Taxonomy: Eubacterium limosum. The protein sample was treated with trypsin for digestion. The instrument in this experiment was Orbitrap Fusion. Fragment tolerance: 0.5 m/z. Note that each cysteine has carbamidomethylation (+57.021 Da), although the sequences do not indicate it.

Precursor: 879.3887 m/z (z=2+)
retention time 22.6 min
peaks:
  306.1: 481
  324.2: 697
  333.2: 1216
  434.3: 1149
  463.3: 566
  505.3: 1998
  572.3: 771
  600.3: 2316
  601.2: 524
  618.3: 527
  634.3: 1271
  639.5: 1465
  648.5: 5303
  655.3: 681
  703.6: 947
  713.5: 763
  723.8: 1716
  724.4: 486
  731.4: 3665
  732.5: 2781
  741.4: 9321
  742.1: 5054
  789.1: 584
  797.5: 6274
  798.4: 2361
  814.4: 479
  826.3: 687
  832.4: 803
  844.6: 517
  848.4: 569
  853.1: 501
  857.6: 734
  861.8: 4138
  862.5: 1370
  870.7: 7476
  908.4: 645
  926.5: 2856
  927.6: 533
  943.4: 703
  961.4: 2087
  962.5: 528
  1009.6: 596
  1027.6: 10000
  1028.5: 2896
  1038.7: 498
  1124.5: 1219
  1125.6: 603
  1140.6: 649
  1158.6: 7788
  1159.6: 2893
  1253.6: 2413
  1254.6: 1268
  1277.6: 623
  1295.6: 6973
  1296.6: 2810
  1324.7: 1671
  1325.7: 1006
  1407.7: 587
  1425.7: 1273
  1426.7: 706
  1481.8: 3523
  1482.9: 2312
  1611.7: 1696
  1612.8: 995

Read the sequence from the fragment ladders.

Taking the precursor at m/z 879.3887 with its charge of 2+, we get a neutral mass of 1756.763 Da.

We read the y series from the C-terminus, starting from water plus a proton (19.018):
y 333.2: +314.2 = a mass that would fit K/Q + W
y 434.3: +101.1 = T
y 505.3: +71.0 = A
y 634.3: +129.0 = E
y 797.5: +163.2 = Y
y 926.5: +129.0 = E
y 1027.6: +101.1 = T
y 1158.6: +131.0 = M
y 1295.6: +137.0 = H
y 1481.8: +186.2 = a mass that would fit W, or A + D, or E + G, or S + V
Remainder from the last y ion to MH+: 276.0 = a mass that would fit E + F, or E + M(+15.99), or L/I + Y

For the b series, read from the N-terminus and start from a proton (1.007):
b 463.3: +462.3 = an open gap
b 600.3: +137.0 = H
b 731.4: +131.1 = M
b 832.4: +101.0 = T
b 961.4: +129.0 = E
b 1124.5: +163.1 = Y
b 1253.6: +129.1 = E
b 1324.7: +71.1 = A
b 1425.7: +101.0 = T
b 1611.7: +186.0 = a mass that would fit W, or A + D, or E + G, or S + V
Delta mass, final b ion to full peptide (MH+ minus water): 128.1 = K/Q

What the steps support is <gap 276.0><gap 186.2>HMTEYEAT<gap 186.0>(K/Q); they leave the rest open.

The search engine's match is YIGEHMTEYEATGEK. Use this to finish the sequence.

276.0 Da is YI, whose residues add up to 276.147.
186.2 Da is GE, whose residues add up to 186.064.
186.0 Da is GE, whose residues add up to 186.064.
Peptide mass: 1756.761 Da (calculated).

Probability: 99%
Labelled peaks:
- y3, 333.2
- y4, 434.3
- y5, 505.3
- y6, 634.3
- y7, 797.5
- y8, 926.5
- y9, 1027.6
- y10, 1158.6
- y11, 1295.6
- y11^2, 648.5
- y13, 1481.8
- y13^2, 741.4
- b4, 463.3
- b5, 600.3
- b6, 731.4
- b7, 832.4
- b8, 961.4
- b9, 1124.5
- b10, 1253.6
- b11, 1324.7
- b12, 1425.7
- b13^2, 742.1
- b14, 1611.7
- y8-H2O, 908.4
- y9-H2O, 1009.6
- y10-H2O, 1140.6
- y11-H2O, 1277.6
- y11-H2O^2, 639.5
- y14-H2O^2, 789.1
- b7-H2O, 814.4
- b8-H2O, 943.4
- a5, 572.3
- precursor-H2O^2, 870.7
- b5 13C, 601.2
- y7 13C, 798.4
- y8 13C, 927.6
- b8 13C, 962.5
- y9 13C, 1028.5
- b9 13C, 1125.6
- y10 13C, 1159.6
- b10 13C, 1254.6
- y11 13C, 1296.6
- b11 13C, 1325.7
- b12 13C, 1426.7
- y13 13C, 1482.9
- b14 13C, 1612.8